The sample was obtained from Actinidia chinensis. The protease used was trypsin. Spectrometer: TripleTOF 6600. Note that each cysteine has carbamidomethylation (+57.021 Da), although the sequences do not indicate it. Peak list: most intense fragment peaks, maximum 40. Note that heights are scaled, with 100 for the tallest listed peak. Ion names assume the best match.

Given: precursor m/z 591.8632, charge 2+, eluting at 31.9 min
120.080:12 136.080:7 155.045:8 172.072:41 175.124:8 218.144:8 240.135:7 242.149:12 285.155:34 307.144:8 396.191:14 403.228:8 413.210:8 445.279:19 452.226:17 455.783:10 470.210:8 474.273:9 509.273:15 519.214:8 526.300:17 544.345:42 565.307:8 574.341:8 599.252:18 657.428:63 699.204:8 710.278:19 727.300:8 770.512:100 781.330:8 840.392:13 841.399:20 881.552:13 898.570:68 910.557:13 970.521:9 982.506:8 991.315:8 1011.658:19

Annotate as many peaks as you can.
{"445.279": "y4", "544.345": "y5", "657.428": "y6", "770.512": "y7", "898.570": "y8", "1011.658": "y9", "172.072": "b2", "285.155": "b3", "413.210": "b4", "526.300": "b5", "881.552": "y8-NH3", "155.045": "b2-NH3", "396.191": "b4-NH3", "509.273": "b5-NH3", "242.149": "internal-LQ"}

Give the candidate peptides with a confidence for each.
GNLQIIVQVAK
Confidence: 0.99

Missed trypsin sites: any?
Zero missed sites.

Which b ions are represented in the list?
b2, b3, b4 and b5.

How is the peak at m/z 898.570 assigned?
m/z 898.570 is assigned as y8, that is, the last 8 residues (QIIVQVAK), charge 1+.

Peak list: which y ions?
y4, y5, y6, y7, y8 and y9.